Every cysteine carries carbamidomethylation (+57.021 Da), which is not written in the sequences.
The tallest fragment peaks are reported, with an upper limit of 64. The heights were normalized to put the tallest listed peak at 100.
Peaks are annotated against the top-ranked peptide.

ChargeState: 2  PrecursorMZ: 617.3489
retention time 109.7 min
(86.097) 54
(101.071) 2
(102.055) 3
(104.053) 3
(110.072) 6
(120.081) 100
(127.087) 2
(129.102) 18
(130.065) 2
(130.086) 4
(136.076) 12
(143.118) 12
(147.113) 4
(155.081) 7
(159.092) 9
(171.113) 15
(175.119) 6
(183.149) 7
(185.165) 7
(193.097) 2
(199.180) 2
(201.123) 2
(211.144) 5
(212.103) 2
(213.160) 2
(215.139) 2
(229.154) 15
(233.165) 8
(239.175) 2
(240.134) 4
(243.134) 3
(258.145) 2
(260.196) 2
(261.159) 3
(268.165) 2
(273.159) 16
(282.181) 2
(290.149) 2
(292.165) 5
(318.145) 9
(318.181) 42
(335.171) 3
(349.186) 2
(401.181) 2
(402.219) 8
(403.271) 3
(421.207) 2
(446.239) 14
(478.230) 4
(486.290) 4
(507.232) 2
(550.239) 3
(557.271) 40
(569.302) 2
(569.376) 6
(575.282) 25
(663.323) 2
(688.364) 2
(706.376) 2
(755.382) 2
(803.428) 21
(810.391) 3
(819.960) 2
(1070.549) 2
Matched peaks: 229.154 -> y2, 486.290 -> y4, 706.376 -> y6, 803.428 -> y7, 402.219 -> y7(2+), 171.113 -> b2, 318.181 -> b3, 211.144 -> y2-H2O, 688.364 -> y6-H2O, 143.118 -> a2, 127.087 -> int. PG-CO, 155.081 -> int. PG, 233.165 -> int. LF-CO, 240.134 -> int. KE-H2O, 258.145 -> int. KE, 261.159 -> int. LF, 268.165 -> int. LPG, 292.165 -> int. YK, 318.145 -> int. PGY, 349.186 -> int. GYK, 421.207 -> int. YKE, 446.239 -> int. PGYK, 478.230 -> int. GYKE, 575.282 -> int. PGYKE, 86.097 -> L/I immonium, 102.055 -> E immonium, 120.081 -> F immonium, 136.076 -> Y immonium
Match: GLFLPGYKEPL (prob. 0.98)
PTMs: none | Chemical formula: C61H92N12O15 | Calculated monoisotopic mass: 1232.6805 Da | Precursor mass error: +2.2 ppm | Share of listed intensity explained: 68% | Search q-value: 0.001 | Protein's organism: Dicentrarchus labrax | Peptide ends: one end was not made by the enzyme | Order not fixed by the main ion series: G1-L2, G6-Y7, K8-E9, P10-L11

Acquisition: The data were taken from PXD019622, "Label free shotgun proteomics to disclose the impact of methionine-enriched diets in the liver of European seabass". The sample is from Dicentrarchus labrax. Conditions of this sample: material: liver; time: 85 days of feeding. The enzyme used for digestion was trypsin. Instrument | Q Exactive.